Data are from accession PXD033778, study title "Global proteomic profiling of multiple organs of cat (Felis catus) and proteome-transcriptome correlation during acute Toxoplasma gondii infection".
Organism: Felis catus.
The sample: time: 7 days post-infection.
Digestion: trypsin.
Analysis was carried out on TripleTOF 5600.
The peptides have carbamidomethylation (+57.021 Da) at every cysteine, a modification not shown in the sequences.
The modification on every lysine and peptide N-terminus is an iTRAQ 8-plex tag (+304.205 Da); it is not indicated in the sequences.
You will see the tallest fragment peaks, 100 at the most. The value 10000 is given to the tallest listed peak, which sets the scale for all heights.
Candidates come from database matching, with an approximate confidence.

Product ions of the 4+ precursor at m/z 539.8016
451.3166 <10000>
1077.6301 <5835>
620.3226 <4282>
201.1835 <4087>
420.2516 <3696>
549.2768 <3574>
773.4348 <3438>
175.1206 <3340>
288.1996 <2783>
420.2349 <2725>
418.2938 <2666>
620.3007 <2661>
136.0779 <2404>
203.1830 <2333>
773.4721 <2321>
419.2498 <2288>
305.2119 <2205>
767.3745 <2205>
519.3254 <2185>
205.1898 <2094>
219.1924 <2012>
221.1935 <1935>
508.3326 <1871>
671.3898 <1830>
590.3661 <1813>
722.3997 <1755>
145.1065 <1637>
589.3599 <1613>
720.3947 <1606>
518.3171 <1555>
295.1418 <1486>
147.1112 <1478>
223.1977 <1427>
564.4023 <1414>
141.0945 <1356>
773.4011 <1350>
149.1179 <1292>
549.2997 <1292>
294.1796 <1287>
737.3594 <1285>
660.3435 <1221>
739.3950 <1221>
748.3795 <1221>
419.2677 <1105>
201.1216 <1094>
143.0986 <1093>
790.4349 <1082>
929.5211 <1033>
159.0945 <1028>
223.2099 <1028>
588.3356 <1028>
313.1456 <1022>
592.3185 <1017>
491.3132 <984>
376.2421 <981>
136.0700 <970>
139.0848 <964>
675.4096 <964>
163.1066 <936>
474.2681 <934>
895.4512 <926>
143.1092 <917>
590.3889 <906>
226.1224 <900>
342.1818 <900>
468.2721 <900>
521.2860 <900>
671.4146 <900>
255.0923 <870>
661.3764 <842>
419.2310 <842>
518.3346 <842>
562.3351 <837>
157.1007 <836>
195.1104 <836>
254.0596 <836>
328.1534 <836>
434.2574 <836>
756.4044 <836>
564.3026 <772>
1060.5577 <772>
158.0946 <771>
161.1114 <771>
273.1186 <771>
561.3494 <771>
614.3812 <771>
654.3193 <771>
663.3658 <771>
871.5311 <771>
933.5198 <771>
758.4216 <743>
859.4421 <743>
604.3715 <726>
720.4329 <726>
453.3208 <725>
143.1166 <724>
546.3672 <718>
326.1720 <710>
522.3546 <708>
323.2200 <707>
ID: DEAFPPVPQSLGYK 99%
Calculated mass: 2155.1775 Da; Matched intensity: 24%; Organism: Felis catus; Measured neutral mass: 2155.177 Da; Residues the ladder does not order: P5-V7, P8-Q9, S10-L11
Ions assigned: 136.0779 [immonium Y], 294.1796 [int PPV], 305.2119 [intact tag], 342.1818 [int FPP], 420.2349 [b1+], 451.3166 [y1+], 521.2860 [a2+], 549.2768 [b2+], 592.3185 [a3+], 614.3812 [y2+], 620.3226 [b3+], 671.4146 [y3+], 739.3950 [a4+], 767.3745 [b4+], 871.5311 [y5+], 1060.5577 [b7+]